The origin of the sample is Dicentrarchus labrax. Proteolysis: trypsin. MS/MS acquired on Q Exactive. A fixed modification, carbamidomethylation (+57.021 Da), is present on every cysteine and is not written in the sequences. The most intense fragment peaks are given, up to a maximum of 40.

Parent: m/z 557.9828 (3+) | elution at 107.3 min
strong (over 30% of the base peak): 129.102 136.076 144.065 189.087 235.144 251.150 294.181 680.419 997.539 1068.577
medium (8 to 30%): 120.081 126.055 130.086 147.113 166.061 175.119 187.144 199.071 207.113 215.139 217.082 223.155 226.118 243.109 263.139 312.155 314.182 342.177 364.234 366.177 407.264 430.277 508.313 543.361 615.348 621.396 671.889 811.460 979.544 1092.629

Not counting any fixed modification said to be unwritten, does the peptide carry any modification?
Nope.

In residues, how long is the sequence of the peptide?
It has 14 residues.

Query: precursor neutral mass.
The calculation (m/z − 1.00728) × 3 returns 1670.927 Da.

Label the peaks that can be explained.
147.11 -> y1 +K, 294.18 -> y2 +F, 407.26 -> y3 +L, 508.31 -> y4 +T, 621.40 -> y5 +L, 979.54 -> y8 +DDK, 1092.63 -> y9 +I, 615.35 -> y10 2+ +H, 671.89 -> y11 2+ +L, 217.08 -> b2 +DT, 129.10 -> y1-H2O, 130.09 -> y1-NH3, 199.07 -> b2-H2O, 312.16 -> b3-H2O, 189.09 -> a2, 364.23 -> int(ILH), 366.18 -> int(HID), 120.08 -> immonium F

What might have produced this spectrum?
#1 DTILHIDDKLTLFK	99%
Likely also present: VYAGNVAWMHLLAAR, 3+, precursor 557.96. Ions: 175.12 -> y1, 263.14 -> b2, 430.28 -> y4, 543.36 -> y5, 680.42 -> y6, 811.46 -> y7, 997.54 -> y8, 1068.58 -> y9